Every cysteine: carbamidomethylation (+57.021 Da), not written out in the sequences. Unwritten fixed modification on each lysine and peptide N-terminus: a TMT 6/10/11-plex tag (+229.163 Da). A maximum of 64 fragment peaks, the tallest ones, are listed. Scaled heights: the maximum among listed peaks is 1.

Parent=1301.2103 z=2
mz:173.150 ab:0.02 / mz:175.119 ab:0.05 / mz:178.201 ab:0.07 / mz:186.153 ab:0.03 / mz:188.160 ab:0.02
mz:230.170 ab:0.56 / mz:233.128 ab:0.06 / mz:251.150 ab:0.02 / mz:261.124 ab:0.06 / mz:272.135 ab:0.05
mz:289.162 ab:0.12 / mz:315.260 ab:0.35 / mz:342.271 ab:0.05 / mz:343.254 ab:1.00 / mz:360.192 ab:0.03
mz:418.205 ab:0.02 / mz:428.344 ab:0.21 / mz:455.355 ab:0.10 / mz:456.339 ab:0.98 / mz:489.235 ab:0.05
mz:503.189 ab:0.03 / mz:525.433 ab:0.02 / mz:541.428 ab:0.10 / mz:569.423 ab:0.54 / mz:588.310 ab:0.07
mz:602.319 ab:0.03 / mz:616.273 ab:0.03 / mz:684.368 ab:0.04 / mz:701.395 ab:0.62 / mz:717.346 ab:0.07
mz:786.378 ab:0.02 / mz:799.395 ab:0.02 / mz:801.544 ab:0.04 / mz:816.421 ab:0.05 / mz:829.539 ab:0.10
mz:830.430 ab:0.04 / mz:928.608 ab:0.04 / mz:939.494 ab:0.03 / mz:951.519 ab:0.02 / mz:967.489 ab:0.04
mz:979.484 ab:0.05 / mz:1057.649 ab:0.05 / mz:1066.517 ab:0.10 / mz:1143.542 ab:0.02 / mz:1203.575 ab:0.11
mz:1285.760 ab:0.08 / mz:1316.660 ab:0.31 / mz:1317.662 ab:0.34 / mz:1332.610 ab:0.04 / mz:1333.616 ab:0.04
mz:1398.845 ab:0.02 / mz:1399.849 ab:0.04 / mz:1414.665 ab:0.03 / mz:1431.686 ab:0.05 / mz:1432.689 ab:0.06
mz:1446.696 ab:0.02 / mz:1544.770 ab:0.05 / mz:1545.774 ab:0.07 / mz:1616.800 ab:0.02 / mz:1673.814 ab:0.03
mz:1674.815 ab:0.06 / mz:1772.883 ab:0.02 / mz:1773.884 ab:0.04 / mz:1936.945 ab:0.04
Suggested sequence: LILPYVELDLHSYDLGIENR - high, 99%
Formula: C117[13C]4H190N27[15N]O35
Monoisotopic mass: 2600.4053 Da
Share of listed intensity explained: 91%
Bond coverage: 17 of 19
Source protein: Isocitrate dehydrogenase [NADP] cytoplasmic (Idh1, O88844)
Neutral mass: 2600.406 Da
Peak identities: y1 175.119, cleaved tag 230.170, PY-CO internal 233.128, LH internal 251.150, PY internal 261.124, y2-NH3 272.135, y2 289.162, a1 315.260, b1 343.254, PYV internal 360.192, y3 418.205, a2 428.344, b2 456.339, PYVE internal 489.235, HSYD internal 503.189, a3 541.428, b3 569.423, y5 588.310, PYVEL internal 602.319, y6-NH3 684.368, y6 701.395, PYVELD internal 717.346, y7-NH3 799.395, a5 801.544, y7 816.421, b5 829.539, b6 928.608, y8 979.484, b7 1057.649, y9 1066.517, y10 1203.575, b9 1285.760, y11 1316.660, y11 13C 1317.662, b10 1398.845, b10 13C 1399.849, y12-NH3 1414.665, y12 1431.686, y12 13C 1432.689, y13 1544.770, y13 13C 1545.774, y14 1673.814, y14 13C 1674.815, y15 1772.883, y15 13C 1773.884

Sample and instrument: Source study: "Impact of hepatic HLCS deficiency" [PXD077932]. The biological source of the sample is Mus musculus. Sample details: run type: fraction series; material: liver; genotype: Hlcs floxed; time: 24 h fasted; tmt mix: eGFP-injected control and iCre-injected Hlcs liver knockout; fraction: 11. The protease here was trypsin. Acquisition details: instrument Orbitrap Fusion Lumos, fragmentation HCD.